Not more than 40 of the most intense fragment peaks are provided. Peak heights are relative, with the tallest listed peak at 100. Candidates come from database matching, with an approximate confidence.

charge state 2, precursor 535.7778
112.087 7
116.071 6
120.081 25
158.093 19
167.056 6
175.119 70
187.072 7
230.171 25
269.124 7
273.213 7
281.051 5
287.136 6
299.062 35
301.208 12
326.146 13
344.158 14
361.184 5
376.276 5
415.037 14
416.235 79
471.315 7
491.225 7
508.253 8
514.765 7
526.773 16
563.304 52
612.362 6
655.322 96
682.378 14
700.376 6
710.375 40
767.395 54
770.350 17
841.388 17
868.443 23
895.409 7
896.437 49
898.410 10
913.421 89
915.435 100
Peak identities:
| m/z | ion |
|---|---|
| 112.087 | immonium R-17 |
| 120.081 | immonium F |
| 158.093 | y1-17 |
| 175.119 | y1 |
| 187.072 | internal GE |
| 230.171 | cleaved tag |
| 273.213 | a1 |
| 287.136 | y2-17 |
| 301.208 | b1 |
| 344.158 | y3-17 |
| 361.184 | y3 |
| 416.235 | b2 |
| 491.225 | y4-17 |
| 508.253 | y4 |
| 526.773 | precursor-18^2 |
| 563.304 | b3 |
| 655.322 | y5 |
| 682.378 | a4 |
| 710.375 | b4 |
| 767.395 | b5 |
| 770.350 | y6 |
| 868.443 | a6 |
| 896.437 | b6 |
Interpretation: [+229.1629]-ADFFGER
Conf.: very high, 99%
Mods: a TMT 6/10/11-plex tag on the N-terminus
Chemical formula: C46[13C]4H72N11[15N]O14
Calculated monoisotopic mass: 1069.5395 Da
Matched intensity: 66%
Backbone bonds with an ion: 6 of 6
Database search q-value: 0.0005

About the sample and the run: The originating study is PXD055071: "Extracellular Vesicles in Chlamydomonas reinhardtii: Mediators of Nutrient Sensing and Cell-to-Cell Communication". The specimen is from Chlamydomonas reinhardtii. Digest: trypsin. The measurements used Orbitrap Fusion as the mass spectrometer and HCD for fragmentation.